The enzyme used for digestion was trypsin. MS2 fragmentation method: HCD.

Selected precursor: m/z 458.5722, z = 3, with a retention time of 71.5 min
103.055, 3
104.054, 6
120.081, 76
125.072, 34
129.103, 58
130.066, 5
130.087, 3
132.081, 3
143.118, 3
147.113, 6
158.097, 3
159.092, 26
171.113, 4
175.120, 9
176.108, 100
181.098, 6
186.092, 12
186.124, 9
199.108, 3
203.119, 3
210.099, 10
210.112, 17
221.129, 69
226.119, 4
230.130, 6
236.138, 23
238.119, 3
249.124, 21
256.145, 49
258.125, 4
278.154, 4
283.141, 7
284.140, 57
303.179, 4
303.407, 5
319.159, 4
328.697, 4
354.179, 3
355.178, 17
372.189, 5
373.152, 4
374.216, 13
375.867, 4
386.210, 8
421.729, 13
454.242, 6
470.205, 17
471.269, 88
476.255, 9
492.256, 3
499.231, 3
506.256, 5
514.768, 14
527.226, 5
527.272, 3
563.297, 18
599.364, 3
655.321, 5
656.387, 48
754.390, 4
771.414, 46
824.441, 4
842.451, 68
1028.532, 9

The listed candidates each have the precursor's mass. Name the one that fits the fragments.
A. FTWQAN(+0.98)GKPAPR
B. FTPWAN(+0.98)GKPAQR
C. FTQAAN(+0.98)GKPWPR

Option B: FTPWAN(+0.98)GKPAQR. b and y ions with a match: 3 for A, 16 for B and 4 for C.

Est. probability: 0.99
Matched peaks:
y1: 175.120
y2: 303.179
y3: 374.216
y4: 471.269
y4++: 236.138
y5: 599.364
y6: 656.387
y6++: 328.697
y7: 771.414
y7++: 386.210
y8: 842.451
y8++: 421.729
y9: 1028.532
y9++: 514.768
y10++: 563.297
y10+++: 375.867
b2: 249.124
y4-NH3: 454.242
y7-NH3: 754.390
y9-NH3++: 506.256
a2: 221.129
internal TP-CO: 171.113
internal TP-H2O: 181.098
internal GK: 186.124
internal TP: 199.108
internal WA-CO: 230.130
internal PW-CO: 256.145
internal WA: 258.125
internal PW: 284.140
internal PWA: 355.178
internal AN(+0.98)GK: 372.189
internal WAN(+0.98): 373.152
internal PWAN(+0.98): 470.205
internal PWAN(+0.98)G: 527.226
internal PWAN(+0.98)GK: 655.321
immonium F: 120.081
immonium W: 159.092